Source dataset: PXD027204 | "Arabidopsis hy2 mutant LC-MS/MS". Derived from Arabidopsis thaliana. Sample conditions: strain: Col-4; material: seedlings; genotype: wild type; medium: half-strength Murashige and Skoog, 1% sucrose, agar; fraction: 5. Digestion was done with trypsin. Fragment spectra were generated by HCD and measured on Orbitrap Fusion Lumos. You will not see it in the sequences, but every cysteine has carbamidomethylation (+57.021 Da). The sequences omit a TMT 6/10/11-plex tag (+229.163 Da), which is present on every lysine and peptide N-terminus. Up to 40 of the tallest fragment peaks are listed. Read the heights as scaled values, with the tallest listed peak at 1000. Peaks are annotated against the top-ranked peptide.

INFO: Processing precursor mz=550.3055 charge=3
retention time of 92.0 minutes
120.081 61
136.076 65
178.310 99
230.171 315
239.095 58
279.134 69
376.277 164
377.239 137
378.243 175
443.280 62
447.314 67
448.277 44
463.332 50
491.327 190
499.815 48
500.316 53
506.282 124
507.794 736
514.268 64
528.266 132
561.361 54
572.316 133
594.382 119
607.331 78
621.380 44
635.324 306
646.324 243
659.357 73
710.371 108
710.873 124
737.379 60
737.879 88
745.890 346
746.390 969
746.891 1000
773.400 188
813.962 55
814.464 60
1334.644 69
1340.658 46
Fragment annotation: 507.794 y7++; 230.171 tag ion; 635.324 b3; 376.277 y1; 377.239 b1; 572.316 y8++; 506.282 b2; 594.382 y3; 607.331 a3; 447.314 y2; 120.081 imm F
Possible identities:
* FEELGVEFAK with a sodium ion in place of a proton (+21.982 Da) (unlocalised) (prob. 0.90)
Observed mass: 1647.895 Da